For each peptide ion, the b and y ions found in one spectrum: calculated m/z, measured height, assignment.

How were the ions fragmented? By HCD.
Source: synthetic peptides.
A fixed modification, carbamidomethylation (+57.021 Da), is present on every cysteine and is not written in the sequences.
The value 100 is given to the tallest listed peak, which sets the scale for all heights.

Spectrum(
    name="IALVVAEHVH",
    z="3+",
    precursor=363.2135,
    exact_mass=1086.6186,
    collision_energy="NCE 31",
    ms2={156.077: (35, "y1"), 185.128: (100, "b2"), 196.606: (2, "y3^2"), 255.145: (24, "y2"), 261.127: (1, "y4^2"), 296.646: (8, "y5^2"), 298.213: (7, "b3"), 346.180: (14, "y6^2"), 392.204: (29, "y3"), 395.714: (7, "y7^2"), 397.281: (2, "b4"), 521.247: (17, "y4"), 592.284: (71, "y5"), 691.352: (64, "y6"), 790.421: (22, "y7")}
)

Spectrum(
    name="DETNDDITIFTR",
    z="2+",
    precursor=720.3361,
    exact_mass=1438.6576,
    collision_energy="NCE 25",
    ms2={175.119: (19, "y1"), 245.077: (59, "b2"), 276.167: (22, "y2"), 346.124: (21, "b3"), 423.235: (100, "y3"), 536.319: (27, "y4"), 598.301: (39, "y10^2"), 637.367: (86, "y5"), 690.221: (13, "b6"), 750.451: (27, "y6"), 803.305: (14, "b7"), 865.478: (43, "y7"), 980.505: (60, "y8"), 1094.548: (52, "y9"), 1195.595: (24, "y10")}
)

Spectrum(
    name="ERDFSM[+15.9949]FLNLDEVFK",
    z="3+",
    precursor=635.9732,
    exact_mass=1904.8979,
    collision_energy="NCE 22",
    ms2={147.113: (4, "y1"), 294.181: (7, "y2"), 391.661: (11, "b6^2"), 432.727: (7, "y7^2"), 465.195: (35, "b7^2"), 489.269: (8, "y8^2"), 521.737: (32, "b8^2"), 548.246: (2, "b4"), 562.803: (6, "y9^2"), 578.758: (15, "b9^2"), 635.300: (14, "b10^2"), 637.319: (26, "y5"), 750.403: (26, "y6"), 757.335: (4, "b12^2"), 782.314: (28, "b6"), 806.869: (2, "b13^2"), 864.446: (100, "y7"), 929.382: (45, "b7"), 977.530: (17, "y8"), 1042.466: (8, "b8"), 1124.599: (9, "y9"), 1156.509: (3, "b9")}
)

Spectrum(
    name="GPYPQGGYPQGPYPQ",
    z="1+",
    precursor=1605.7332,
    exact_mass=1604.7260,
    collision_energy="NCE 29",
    ms2={244.129: (12, "y2"), 318.145: (1, "b3"), 504.245: (4, "y4"), 543.256: (16, "b5"), 561.267: (12, "y5"), 600.278: (2, "b6"), 657.299: (2, "b7"), 689.325: (1, "y6"), 786.378: (100, "y7"), 820.362: (15, "b8"), 917.415: (3, "b9"), 949.441: (9, "y8"), 1006.463: (2, "y9"), 1045.474: (19, "b10"), 1063.484: (5, "y10"), 1102.495: (9, "b11"), 1199.548: (2, "b12"), 1288.596: (27, "y12"), 1362.611: (17, "b13"), 1451.659: (3, "y13"), 1459.664: (2, "b14")}
)

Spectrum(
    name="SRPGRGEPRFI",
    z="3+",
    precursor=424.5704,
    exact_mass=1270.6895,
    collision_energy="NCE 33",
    ms2={132.102: (22, "y1"), 244.140: (16, "b2"), 266.666: (3, "y4^2"), 277.662: (13, "b5^2"), 279.170: (5, "y2"), 306.172: (6, "b6^2"), 370.694: (56, "b7^2"), 398.215: (4, "b4"), 435.271: (1, "y3"), 466.259: (6, "y8^2"), 514.785: (100, "y9^2"), 532.324: (50, "y4"), 611.337: (2, "b6"), 661.367: (2, "y5")}
)

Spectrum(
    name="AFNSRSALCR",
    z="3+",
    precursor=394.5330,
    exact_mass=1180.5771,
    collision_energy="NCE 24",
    ms2={175.119: (2, "y1"), 219.113: (4, "b2"), 335.150: (1, "y2"), 425.222: (10, "y7^2"), 448.234: (2, "y3"), 482.243: (100, "y8^2"), 555.777: (33, "y9^2"), 606.303: (2, "y5")}
)

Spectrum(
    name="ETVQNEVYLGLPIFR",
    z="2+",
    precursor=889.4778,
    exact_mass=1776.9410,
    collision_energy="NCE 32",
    ms2={175.119: (15, "y1"), 231.098: (11, "b2"), 322.187: (11, "y2"), 330.166: (3, "b3"), 435.271: (2, "y3"), 458.225: (5, "b4"), 532.324: (100, "y4"), 572.267: (6, "b5"), 645.408: (15, "y5"), 701.310: (9, "b6"), 702.430: (85, "y6"), 800.378: (3, "b7"), 815.514: (46, "y7"), 963.442: (1, "b8"), 978.577: (94, "y8"), 1077.646: (51, "y9"), 1206.688: (21, "y10"), 1320.731: (36, "y11"), 1448.790: (8, "y12"), 1547.858: (1, "y13")}
)

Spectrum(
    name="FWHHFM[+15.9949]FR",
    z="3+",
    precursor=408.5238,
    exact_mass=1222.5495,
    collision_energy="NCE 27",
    ms2={175.119: (11, "y1"), 304.640: (2, "b4^2"), 308.649: (4, "y4^2"), 322.187: (9, "y2"), 334.155: (8, "b2"), 377.179: (56, "y5^2"), 378.174: (2, "b5^2"), 445.708: (100, "y6^2"), 469.223: (9, "y3"), 471.214: (8, "b3"), 538.748: (35, "y7^2"), 608.273: (2, "b4"), 616.291: (35, "y4"), 753.350: (51, "y5"), 755.341: (2, "b5"), 890.409: (2, "y6")}
)

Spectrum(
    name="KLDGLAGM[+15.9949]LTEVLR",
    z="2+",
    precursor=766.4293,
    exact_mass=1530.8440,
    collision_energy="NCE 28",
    ms2={175.119: (36, "y1"), 242.186: (28, "b2"), 288.203: (15, "y2"), 357.213: (77, "b3"), 387.271: (22, "y3"), 414.235: (5, "b4"), 516.314: (11, "y4"), 527.319: (56, "b5"), 559.816: (3, "y10^2"), 598.356: (51, "b6"), 617.362: (20, "y5"), 622.831: (8, "b12^2"), 645.840: (3, "y12^2"), 655.377: (9, "b7"), 702.382: (20, "y13^2"), 730.446: (25, "y6"), 802.413: (6, "b8"), 877.481: (10, "y7"), 915.497: (10, "b9"), 934.503: (79, "y8"), 1005.540: (100, "y9"), 1016.544: (6, "b10"), 1118.624: (11, "y10"), 1145.587: (10, "b11"), 1175.645: (59, "y11"), 1244.656: (7, "b12"), 1290.672: (47, "y12"), 1403.756: (14, "y13")}
)

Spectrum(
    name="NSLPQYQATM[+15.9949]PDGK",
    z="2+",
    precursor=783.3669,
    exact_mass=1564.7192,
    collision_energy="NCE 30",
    ms2={147.113: (1, "y1"), 202.082: (23, "b2"), 204.134: (9, "y2"), 315.166: (38, "b3"), 416.214: (27, "y4"), 563.249: (6, "y5"), 626.287: (100, "y11^2"), 664.297: (9, "y6"), 682.829: (12, "y12^2"), 735.334: (14, "y7"), 863.393: (11, "y8"), 1026.456: (26, "y9"), 1154.515: (4, "y10"), 1251.567: (76, "y11")}
)

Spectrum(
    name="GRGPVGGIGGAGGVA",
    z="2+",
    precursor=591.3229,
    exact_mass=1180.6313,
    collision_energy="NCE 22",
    ms2={189.123: (6, "y2"), 246.145: (2, "y3"), 303.166: (5, "y4"), 374.203: (2, "y5"), 431.225: (3, "y6"), 440.243: (2, "b11^2"), 467.272: (10, "b5"), 468.754: (4, "b12^2"), 488.246: (10, "y7"), 497.265: (39, "b13^2"), 524.294: (4, "b6"), 546.799: (100, "b14^2"), 581.315: (2, "b7"), 694.399: (12, "b8"), 715.373: (5, "y10"), 751.421: (4, "b9"), 808.442: (3, "b10"), 879.480: (8, "b11"), 936.501: (4, "b12"), 968.516: (2, "y13"), 993.522: (16, "b13")}
)